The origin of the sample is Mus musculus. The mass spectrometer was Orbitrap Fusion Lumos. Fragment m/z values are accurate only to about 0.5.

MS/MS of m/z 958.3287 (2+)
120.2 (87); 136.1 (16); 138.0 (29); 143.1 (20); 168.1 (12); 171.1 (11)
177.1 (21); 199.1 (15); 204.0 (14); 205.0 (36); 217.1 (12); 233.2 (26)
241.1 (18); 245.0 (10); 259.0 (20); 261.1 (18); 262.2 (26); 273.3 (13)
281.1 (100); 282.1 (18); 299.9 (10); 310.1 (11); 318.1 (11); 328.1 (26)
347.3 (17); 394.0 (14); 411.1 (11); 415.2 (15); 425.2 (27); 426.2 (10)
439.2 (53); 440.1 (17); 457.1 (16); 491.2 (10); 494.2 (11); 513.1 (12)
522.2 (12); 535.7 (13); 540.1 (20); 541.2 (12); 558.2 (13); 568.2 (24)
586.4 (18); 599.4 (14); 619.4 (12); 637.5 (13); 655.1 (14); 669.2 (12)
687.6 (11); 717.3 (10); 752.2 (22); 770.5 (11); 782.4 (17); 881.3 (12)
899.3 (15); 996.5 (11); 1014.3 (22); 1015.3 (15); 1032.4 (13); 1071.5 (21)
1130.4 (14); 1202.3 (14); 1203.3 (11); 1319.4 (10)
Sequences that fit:
1. EES(ph)EESDEDMGFGLFD (uncertain)
2. EES(ph)EESEDDMGFGLFD (outside chance)
3. EESEES(ph)EDDMGFGLFD (outside chance)
Ions assigned for the first candidate:
120.2  imm F
241.1  b_2-H2O
259.0  b_2
281.1  y_2
328.1  b_3-H3PO4
394.0  y_3
457.1  b_4-H3PO4
655.1  y_6
1032.4  b_9-H3PO4
1130.4  b_9